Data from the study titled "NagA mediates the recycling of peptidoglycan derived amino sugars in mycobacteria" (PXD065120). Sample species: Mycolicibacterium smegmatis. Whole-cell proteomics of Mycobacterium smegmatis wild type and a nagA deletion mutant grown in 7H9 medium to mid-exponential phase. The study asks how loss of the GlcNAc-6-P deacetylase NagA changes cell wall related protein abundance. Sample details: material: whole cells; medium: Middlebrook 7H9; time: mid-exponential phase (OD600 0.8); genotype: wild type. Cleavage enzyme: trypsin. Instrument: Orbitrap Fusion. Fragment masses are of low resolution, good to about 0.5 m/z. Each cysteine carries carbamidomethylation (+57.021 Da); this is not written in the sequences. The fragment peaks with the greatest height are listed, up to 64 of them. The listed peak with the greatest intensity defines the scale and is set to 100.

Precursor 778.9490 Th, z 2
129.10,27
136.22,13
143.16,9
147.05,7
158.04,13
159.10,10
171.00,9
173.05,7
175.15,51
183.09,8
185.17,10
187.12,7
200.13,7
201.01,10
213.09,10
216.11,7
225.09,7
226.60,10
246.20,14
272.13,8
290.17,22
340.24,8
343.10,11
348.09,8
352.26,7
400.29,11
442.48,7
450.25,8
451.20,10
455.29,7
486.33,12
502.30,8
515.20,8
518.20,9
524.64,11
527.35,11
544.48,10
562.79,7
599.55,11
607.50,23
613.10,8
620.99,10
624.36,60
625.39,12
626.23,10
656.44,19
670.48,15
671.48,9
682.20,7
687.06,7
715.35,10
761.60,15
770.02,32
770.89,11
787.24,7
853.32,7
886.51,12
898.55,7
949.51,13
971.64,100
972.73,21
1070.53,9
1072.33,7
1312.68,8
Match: LANTSVPIHPPLAAR, 99%
Precursor error: -0.0 ppm
Matched intensity: 46%
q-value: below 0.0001
Source protein: Nitroreductase family protein (MSMEG_6258, A0R5N9)
Species: Mycolicibacterium smegmatis
Precursor neutral mass: 1555.883 Da
Residues whose order the peaks leave open: L1-A2, N3-T4, S5-V6, P7-I8, P11-A13
What each peak is:
ion	m/z
y1	175.15
y2	246.20
y5	527.35
y6	624.36
y7	761.60
y9	971.64
y9++	486.33
y13++	687.06
b2	185.17
b4	400.29
b13++	656.44
y1-NH3	158.04
b12++ or y12-H2O++	620.99
parent-H2O++	770.02
y6 isotope	625.39
y9 isotope	972.73